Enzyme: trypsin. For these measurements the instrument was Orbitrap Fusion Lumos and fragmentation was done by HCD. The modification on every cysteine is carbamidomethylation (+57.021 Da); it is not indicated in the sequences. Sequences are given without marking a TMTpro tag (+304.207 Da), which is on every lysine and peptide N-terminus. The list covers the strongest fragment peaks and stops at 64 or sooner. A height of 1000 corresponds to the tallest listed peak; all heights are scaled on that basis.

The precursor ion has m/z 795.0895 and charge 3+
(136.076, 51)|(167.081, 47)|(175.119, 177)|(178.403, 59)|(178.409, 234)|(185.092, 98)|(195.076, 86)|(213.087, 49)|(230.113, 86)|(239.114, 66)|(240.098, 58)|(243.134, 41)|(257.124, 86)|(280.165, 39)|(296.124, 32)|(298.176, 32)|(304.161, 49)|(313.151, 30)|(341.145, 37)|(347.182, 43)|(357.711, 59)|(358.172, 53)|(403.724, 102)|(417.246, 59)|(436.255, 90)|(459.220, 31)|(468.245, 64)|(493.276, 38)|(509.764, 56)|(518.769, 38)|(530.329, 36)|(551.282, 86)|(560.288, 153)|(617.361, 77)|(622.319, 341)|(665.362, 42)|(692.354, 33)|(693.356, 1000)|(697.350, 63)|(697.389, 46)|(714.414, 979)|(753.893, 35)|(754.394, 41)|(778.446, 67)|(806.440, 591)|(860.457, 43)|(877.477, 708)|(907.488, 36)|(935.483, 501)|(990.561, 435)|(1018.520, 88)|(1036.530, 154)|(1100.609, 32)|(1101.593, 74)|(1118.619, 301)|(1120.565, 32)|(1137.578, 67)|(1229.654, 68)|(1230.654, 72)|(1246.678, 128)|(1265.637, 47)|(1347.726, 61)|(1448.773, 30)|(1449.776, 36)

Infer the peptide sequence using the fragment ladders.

Precursor m/z 795.0895, charge 3+, neutral mass 2382.247 Da.

y ladder, read from the C-terminal end, beginning with water plus a proton (19.018):
y1 175.119: +156.101 = R
y2 304.161: +129.042 = E
y3 417.246: +113.085 = L/I
y4 530.329: +113.083 = L/I
y5 617.361: +87.032 = S
y6 714.414: +97.053 = P
y7 877.477: +163.063 = Y
y8 990.561: +113.084 = L/I
y9 1118.619: +128.058 = Q
y10 1246.678: +128.059 = Q
y11 1347.726: +101.048 = T
y12 1448.773: +101.047 = T
Difference between MH+ and the last y ion: 934.48 = residues not identified by this step

The b ions, taken from the N-terminus, build up from a proton (1.007):
b1 436.255: +435.248 = M with the terminal +304.21
b2 493.276: +57.021 = G
b3 622.319: +129.043 = E
b4 693.356: +71.037 = A
b5 806.440: +113.084 = L/I
b6 935.483: +129.043 = E
b7 1036.530: +101.047 = T
b8 1137.578: +101.048 = T
b9 1265.637: +128.059 = Q

Sequence matched: MGEAIETTQQLYPSLLER (theoretical mass 2382.243 Da). Note that the steps do not separate L from I.

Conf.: confident
Peaks accounted for: y(1) (175.119), y(2) (304.161), y(3) (417.246), y(4) (530.329), y(5) (617.361), y(6) (714.414), y(6) 2+ (357.711), y(7) (877.477), y(8) (990.561), y(9) (1118.619), y(10) (1246.678), y(11) (1347.726), y(12) (1448.773), b(1) (436.255), b(2) (493.276), b(3) (622.319), b(4) (693.356), b(5) (806.440), b(6) (935.483), b(7) (1036.530), b(8) (1137.578), b(9) (1265.637), y(6)-NH3 (697.389), y(7)-NH3 (860.457), y(9)-H2O (1100.609), y(9)-NH3 (1101.593), y(10)-NH3 (1229.654), y(11)-H2O 2+ (665.362), b(7)-H2O (1018.520), a(5) (778.446), a(6) (907.488), int PS-H2O (167.081), int PS (185.092), int TQ (230.113), int IE (243.134), int QQ (257.124), int PSL-H2O (280.165), int PSL (298.176), int TQQ (358.172), int TTQQ (459.220), imm. Y (136.076), y(10)-NH3 iso1 (1230.654), y(12) iso1 (1449.776)